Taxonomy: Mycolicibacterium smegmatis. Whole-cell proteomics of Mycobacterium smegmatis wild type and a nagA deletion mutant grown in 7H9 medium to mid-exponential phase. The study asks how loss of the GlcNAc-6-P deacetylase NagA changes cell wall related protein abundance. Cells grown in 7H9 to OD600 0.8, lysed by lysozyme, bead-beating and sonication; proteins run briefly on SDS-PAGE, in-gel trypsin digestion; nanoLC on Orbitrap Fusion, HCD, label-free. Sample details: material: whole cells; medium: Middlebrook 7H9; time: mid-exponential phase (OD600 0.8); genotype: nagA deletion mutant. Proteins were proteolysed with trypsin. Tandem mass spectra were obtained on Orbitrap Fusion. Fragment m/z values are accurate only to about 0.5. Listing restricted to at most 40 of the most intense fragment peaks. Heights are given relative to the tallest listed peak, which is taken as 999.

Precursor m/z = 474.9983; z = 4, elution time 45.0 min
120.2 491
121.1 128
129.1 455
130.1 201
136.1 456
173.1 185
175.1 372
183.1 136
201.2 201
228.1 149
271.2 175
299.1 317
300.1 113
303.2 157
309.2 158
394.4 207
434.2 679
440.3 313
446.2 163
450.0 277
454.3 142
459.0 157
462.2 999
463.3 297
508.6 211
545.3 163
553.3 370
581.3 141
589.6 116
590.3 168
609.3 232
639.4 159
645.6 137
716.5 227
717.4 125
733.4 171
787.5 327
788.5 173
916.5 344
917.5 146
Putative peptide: RAAYFDGTVEAYLHKR 0.99
PTMs: none | Formula: C86H129N25O24 | Calculated mass: 1895.9642 Da | Intensity explained: 74% | Source protein: Elongation factor Ts (tsf, A0QVB9) | Neutral mass: 1895.964 Da | Stretches of unproven order: R1-A2, D6-T8
Marked peaks:
120.2 491 immonium F
121.1 128 ?
129.1 455 a1
130.1 201 ?
136.1 456 immonium Y
173.1 185 ?
175.1 372 y1
183.1 136 ?
201.2 201 ?
228.1 149 b2
271.2 175 a3
299.1 317 b3
300.1 113 ?
303.2 157 y2
309.2 158 ?
394.4 207 y6(2+)
434.2 679 a4
440.3 313 y3
446.2 163 ?
450.0 277 ?
454.3 142 ?
459.0 157 y7(2+)
462.2 999 b4
463.3 297 b4 13C
508.6 211 y8(2+)
545.3 163 ?
553.3 370 y4
581.3 141 a5 or y15(3+)
589.6 116 ?
590.3 168 ?
609.3 232 b5
639.4 159 ?
645.6 137 ?
716.5 227 y5
717.4 125 y5 13C
733.4 171 ?
787.5 327 y6
788.5 173 y6 13C
916.5 344 y7
917.5 146 y7 13C